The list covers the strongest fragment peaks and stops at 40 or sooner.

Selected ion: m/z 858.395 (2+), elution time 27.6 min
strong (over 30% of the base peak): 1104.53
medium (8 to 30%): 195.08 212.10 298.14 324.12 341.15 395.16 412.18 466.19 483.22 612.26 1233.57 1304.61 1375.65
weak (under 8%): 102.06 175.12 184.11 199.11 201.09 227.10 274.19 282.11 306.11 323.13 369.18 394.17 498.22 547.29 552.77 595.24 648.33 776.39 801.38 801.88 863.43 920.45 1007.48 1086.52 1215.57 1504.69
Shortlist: {"NPEAAEPSGSGATGSEVR": 0.99}
Mods: none; Monoisotopic mass: 1714.7758 Da; Matched intensity: 98%; Backbone bonds with an ion: 14 of 17; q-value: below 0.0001; Organism: Drosophila melanogaster; Precursor neutral mass: 1714.775 Da; Order not shown by the fragments: G11-A12, G14-E16
Marked peaks: 102.06 immonium E | 175.12 y1 | 184.11 a2 | 195.08 b2-NH3 | 199.11 int. PE-CO | 201.09 int. EA | 212.10 b2 | 227.10 int. PE | 274.19 y2 | 298.14 int. PEA | 323.13 b3-H2O | 324.12 b3-NH3 | 341.15 b3 | 369.18 int. PEAA | 394.17 b4-H2O | 395.16 b4-NH3 | 412.18 b4 | 466.19 b5-NH3 | 483.22 b5 | 498.22 int. PEAAE | 547.29 y5 | 552.77 y12++ | 595.24 b6-NH3 | 612.26 b6 | 648.33 y6 | 776.39 y8 | 801.38 y17++ | 801.88 y17++ M+1 | 863.43 y9 | 920.45 y10 | 1007.48 y11 | 1086.52 y12-H2O | 1104.53 y12 | 1215.57 y13-H2O | 1233.57 y13 | 1304.61 y14 | 1375.65 y15 | 1504.69 y16

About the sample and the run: Sample species: Drosophila melanogaster. Digestion enzyme: trypsin. Spectra from Q Exactive, fragmentation method HCD.